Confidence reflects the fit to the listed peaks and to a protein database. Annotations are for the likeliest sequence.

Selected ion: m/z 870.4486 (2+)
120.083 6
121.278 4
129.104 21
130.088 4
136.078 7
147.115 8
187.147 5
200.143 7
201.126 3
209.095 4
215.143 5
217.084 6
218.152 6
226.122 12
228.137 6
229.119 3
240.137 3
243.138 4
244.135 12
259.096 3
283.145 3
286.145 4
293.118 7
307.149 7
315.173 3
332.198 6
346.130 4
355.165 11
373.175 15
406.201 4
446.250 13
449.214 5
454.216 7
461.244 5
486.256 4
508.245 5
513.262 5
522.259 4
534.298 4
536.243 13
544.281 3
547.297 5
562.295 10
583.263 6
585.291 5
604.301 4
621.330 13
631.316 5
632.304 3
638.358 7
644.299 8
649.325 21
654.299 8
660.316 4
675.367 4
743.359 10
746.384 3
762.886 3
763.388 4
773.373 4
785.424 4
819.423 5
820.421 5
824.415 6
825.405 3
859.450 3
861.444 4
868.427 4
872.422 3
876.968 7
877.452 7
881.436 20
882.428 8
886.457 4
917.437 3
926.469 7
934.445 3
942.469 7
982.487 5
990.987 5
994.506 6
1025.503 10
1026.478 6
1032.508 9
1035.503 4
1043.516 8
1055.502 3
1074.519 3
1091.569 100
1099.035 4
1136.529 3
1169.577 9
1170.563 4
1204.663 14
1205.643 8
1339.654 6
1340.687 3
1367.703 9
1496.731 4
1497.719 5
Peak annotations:
* 147.115 = y(1) +K
* 307.149 = y(2) +C(+57.02)
* 454.216 = y(3) +F
* 583.263 = y(4) +E
* 654.299 = y(5) +A
* 824.415 = y(7) +GL
* 881.436 = y(8) +G
* 994.506 = y(9) +I
* 1091.569 = y(10) +P
* 1204.663 = y(11) +L
* 1367.703 = y(12) +Y
* 1496.731 = y(13) +E
* 244.135 = b(2) +DK
* 373.175 = b(3) +E
* 536.243 = b(4) +Y
* 649.325 = b(5) +L
* 746.384 = b(6) +P
* 859.450 = b(7) +I
* 129.104 = y(1)-H2O
* 130.088 = y(1)-NH3
* 1074.519 = y(10)-NH3
* 675.367 = y(12)-H2O²⁺
* 226.122 = b(2)-H2O
* 355.165 = b(3)-H2O
* 631.316 = b(5)-H2O
* 632.304 = b(5)-NH3
* 508.245 = a(4)
* 621.330 = a(5)
* 861.444 = prec-H2O²⁺
* 228.137 = int. IGG
* 293.118 = int. EY
* 406.201 = int. EYL
* 461.244 = int. LAEF
* 534.298 = int. KEYL
* 120.083 = imm(F)
* 136.078 = imm(Y)
Ranked matches:
1. DKEYLPIGGLAEFC(+57.02)K - 99%
Modified residues: carbamidomethylation on C14
Theoretical neutral mass: 1738.8600 Da
Mass error: +13.0 ppm
Matched intensity: 54%
Bond coverage: 12 of 14
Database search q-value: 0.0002
Protein match: Aspartate aminotransferase, mitochondrial (GOT2, P00505)
Location: 93-107
Organism: Homo sapiens
Neutral mass: 1738.883 Da
Specificity: one end was not made by the enzyme
Order not fixed by the main ion series: D1-K2, G9-L10

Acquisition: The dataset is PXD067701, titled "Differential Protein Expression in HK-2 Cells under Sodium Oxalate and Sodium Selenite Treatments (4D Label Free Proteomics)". Sampled organism(s): Homo sapiens. Sample conditions: strain: HK-2; material: cells; treatment: sodium oxalate. The enzyme used for digestion was trypsin. How were the spectra acquired? On Q Exactive, using HCD.